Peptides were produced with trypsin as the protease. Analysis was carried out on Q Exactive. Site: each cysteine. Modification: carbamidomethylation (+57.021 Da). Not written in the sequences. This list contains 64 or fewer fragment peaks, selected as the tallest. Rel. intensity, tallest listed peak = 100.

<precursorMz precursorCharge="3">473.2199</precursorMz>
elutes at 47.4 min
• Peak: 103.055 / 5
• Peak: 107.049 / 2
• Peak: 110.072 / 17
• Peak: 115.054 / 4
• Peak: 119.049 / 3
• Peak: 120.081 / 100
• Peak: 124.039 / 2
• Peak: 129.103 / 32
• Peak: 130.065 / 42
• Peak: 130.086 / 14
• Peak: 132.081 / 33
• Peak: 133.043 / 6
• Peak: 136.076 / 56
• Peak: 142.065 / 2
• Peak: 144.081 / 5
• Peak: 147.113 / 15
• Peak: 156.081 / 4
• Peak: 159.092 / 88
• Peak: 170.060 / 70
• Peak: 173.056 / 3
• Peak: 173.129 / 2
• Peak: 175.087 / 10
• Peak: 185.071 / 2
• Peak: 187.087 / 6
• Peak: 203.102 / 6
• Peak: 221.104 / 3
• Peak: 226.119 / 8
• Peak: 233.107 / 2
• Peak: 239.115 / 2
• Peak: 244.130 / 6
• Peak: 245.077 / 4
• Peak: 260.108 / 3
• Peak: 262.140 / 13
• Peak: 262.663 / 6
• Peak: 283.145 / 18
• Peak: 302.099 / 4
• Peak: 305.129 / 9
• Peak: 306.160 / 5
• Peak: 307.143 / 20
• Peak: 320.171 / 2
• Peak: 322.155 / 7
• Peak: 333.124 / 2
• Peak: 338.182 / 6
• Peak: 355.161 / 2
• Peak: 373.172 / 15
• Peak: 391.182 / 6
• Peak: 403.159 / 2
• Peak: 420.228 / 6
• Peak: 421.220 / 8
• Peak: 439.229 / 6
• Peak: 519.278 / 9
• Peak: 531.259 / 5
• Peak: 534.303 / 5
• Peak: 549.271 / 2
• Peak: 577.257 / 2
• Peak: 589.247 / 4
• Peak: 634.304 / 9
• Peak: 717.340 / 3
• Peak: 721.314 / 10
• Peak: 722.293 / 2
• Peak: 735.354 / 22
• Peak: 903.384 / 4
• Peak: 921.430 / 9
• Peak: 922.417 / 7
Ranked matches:
* WYFWTDKEDK: 0.99
Molecular formula: C69H88N14O19; Backbone bonds with an ion: 7 of 9; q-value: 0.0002; Precursor neutral mass: 1416.638 Da; Order taken from the database: W1-F3
Peak identities:
Imm-F 120.081
y(1)-H2O 129.103
y(1)-NH3 130.086
Imm-Y 136.076
y(1) 147.113
Imm-W 159.092
y(3)-H2O²⁺ 187.087
y(2)-H2O 244.130
internal ED 245.077
y(2) 262.140
a(2) 322.155
y(3)-H2O 373.172
y(3) 391.182
internal WTD 403.159
y(4) 519.278
internal WTDK 531.259
y(5) 634.304
y(6)-H2O 717.340
y(6) 735.354
y(7) 921.430
Apparently also in the isolation window: SLHTLFGDELCK (3+, m/z 473.90): y(2) 307.143, b(3) 338.182, y(3) 420.228, b(4) 439.229, y(4) 549.271, y(6) 721.314